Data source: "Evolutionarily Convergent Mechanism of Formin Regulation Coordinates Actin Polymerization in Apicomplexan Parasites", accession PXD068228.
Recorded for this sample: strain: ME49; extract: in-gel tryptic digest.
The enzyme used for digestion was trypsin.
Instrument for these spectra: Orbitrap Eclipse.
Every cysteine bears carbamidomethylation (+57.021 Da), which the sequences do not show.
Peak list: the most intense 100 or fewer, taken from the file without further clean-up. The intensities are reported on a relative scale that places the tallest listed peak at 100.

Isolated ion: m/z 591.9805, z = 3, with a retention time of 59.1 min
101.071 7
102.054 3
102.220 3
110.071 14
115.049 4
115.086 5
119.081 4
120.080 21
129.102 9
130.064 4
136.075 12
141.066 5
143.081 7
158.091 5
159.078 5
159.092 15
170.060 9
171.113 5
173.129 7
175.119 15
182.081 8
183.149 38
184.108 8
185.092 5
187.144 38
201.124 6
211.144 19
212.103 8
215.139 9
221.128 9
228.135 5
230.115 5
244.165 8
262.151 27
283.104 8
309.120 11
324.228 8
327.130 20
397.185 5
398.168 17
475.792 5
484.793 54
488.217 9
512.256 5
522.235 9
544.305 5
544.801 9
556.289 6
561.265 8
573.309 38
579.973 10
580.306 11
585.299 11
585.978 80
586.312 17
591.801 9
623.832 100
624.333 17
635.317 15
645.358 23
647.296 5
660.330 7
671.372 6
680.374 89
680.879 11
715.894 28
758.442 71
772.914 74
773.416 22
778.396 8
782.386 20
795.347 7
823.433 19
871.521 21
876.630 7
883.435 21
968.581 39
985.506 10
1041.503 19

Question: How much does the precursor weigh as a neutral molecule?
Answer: 1772.920 Da, from (m/z − 1.00728) × 3.

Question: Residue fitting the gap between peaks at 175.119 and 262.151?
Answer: Difference 87.032, in line with serine (S) (residue mass 87.032).

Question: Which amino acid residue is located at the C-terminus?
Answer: It is arginine (R).

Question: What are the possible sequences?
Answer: QTNALTGSIFRPPESR (0.99)

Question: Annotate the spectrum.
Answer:
101.071,a1
102.054,imm. E
120.080,imm. F
141.066,TG-H2O internal
158.091,y1-NH3
159.078,TG internal
173.129,SI-CO internal
175.119,y1
187.144,LT-CO internal
201.124,SI internal
212.103,b2-H2O
215.139,LT internal
230.115,b2
262.151,y2
327.130,b3-NH3
397.185,b4-H2O
398.168,b4-NH3
544.801,y9^2
573.309,y10^2
585.299,y5
585.978,precursor-H2O^3
586.312,precursor-H2O^3 iso1
623.832,y11^2
624.333,y11^2 iso1
671.372,y12-H2O^2
680.374,y12^2
680.879,y12^2 iso1
715.894,y13^2
772.914,y14^2
773.416,y14^2 iso1
823.433,y15^2
Likely co-fragmented peptide: AAGTTFLSEMR [z=2] - b2 143.081, y4 522.235, y5 635.317, y6 782.386, y7 883.435, y9 1041.503